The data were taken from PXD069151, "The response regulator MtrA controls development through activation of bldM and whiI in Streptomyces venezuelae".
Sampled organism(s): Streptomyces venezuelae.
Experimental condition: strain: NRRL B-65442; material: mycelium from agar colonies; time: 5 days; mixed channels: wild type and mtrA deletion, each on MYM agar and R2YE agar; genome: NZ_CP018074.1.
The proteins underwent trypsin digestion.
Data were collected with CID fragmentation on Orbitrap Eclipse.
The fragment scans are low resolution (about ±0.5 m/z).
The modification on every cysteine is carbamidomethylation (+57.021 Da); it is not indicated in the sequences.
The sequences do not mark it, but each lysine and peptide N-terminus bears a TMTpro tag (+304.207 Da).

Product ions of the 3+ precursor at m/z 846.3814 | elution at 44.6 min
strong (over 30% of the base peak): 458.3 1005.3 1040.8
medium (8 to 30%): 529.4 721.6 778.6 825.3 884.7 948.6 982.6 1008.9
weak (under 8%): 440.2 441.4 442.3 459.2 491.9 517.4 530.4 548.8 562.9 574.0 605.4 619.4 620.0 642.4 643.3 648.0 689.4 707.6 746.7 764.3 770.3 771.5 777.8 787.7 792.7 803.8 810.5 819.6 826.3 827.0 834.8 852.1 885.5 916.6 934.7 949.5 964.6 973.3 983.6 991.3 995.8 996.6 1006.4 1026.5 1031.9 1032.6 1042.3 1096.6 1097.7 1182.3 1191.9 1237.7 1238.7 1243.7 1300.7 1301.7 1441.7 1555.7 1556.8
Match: HAGCSM(ox)CLGM(ox)NPDQLAPGER
Match confidence: 99%
Formula: C95[13C]7H166N30[15N]2O35S4
Calculated monoisotopic mass: 2536.1252 Da
Error: -1.1 ppm
Backbone bonds with an ion: 11 of 19
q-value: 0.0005
Protein: 3-isopropylmalate dehydratase large subunit (leuC, A0A5P2D0H8)
Observed mass: 2536.122 Da
Ion assignments:
ion	m/z
y4-NH3+	441.4
y4+	458.3
y4+ 13C	459.2
y5+	529.4
y5+ 13C	530.4
b7++	562.9
b8++	619.4
y6+	642.4
y6+ 13C	643.3
b9++	648.0
b10++	721.6
b11++ or y14-H2O++	778.6
b12++	827.0
b13++	884.7
b14++	948.6
y9+	982.6
y9+ 13C	983.6
b15++	1005.3
b16++	1040.8
y10+	1096.6
y10+ 13C	1097.7
b19++	1182.3
b8+	1237.7
b8+ 13C	1238.7
y11+	1243.7
y12+	1300.7
y12+ 13C	1301.7
b11+	1555.7
b11+ 13C	1556.8